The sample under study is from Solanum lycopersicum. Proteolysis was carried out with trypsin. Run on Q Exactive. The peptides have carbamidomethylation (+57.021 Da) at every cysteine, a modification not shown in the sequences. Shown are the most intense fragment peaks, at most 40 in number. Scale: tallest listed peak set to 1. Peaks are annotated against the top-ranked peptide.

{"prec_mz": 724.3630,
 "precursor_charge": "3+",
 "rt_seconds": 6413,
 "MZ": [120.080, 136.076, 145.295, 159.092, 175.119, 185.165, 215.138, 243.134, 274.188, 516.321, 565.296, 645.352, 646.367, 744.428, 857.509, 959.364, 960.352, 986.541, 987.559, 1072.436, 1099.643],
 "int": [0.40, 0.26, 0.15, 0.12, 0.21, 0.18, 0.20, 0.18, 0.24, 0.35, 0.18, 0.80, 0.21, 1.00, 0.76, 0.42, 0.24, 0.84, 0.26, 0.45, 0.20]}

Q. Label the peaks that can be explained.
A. y1 (175.119); y2 (274.188); y4 (516.321); y5 (645.352); y6 (744.428); y7 (857.509); y8 (986.541); y9 (1099.643); b8 (959.364); b9 (1072.436); int. EL-CO (215.138); int. EL (243.134)

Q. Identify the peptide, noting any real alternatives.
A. QDQVDDEELLELVELEVR
Certainty: near certain

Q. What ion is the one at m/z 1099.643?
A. The annotation at m/z 1099.643 is y9, which stands for the last 9 residues (LELVELEVR), charge 1+.

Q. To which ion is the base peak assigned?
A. For m/z 744.428, the assignment is y6: the last 6 residues (VELEVR), charge 1+.